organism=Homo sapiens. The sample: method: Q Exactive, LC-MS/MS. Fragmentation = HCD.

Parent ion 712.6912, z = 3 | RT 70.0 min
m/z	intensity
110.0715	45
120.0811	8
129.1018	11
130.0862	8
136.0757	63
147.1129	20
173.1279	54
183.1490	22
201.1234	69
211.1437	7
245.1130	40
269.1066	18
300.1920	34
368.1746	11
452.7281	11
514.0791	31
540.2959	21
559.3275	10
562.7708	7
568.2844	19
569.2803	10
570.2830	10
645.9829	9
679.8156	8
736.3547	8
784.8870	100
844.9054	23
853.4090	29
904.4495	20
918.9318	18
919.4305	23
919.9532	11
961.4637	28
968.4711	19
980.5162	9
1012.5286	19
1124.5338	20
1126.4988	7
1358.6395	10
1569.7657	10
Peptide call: SLVMHPIYAYGSEEQRQK
Confidence: secure, 99%
Chemical formula: C94H146N26O29S
Error: +2.2 ppm
Backbone bonds with an ion: 11 of 17
Protein: Glutaryl-CoA dehydrogenase, mitochondrial (GCDH, Q92947)
Protein positions: 146-163
Precursor neutral mass: 2135.052 Da
Assigned peaks: {"imm H": 110.0715, "y(1)-H2O": 129.1018, "y(1)-NH3": 130.0862, "imm Y": 136.0757, "y(1)": 147.1129, "a(2)": 173.1279, "int(PI-CO)": 183.1490, "b(2)": 201.1234, "int(PI)": 211.1437, "int(MH)": 269.1066, "b(3)": 300.1920, "int(VMH)": 368.1746, "y(7)++": 452.7281, "a(5)": 540.2959, "y(4)": 559.3275, "y(9)++": 562.7708, "b(5)": 568.2844, "y(16)+++": 645.9829, "y(11)++": 679.8156, "y(12)++": 736.3547, "y(13)++": 784.8870, "y(14)-NH3++": 844.9054, "b(15)++": 853.4090, "y(7)": 904.4495, "y(15)++": 918.9318, "y(15)++ M+1": 919.4305, "y(8)": 961.4637, "y(16)++": 968.4711, "b(9)": 1012.5286, "y(9)": 1124.5338, "y(11)": 1358.6395}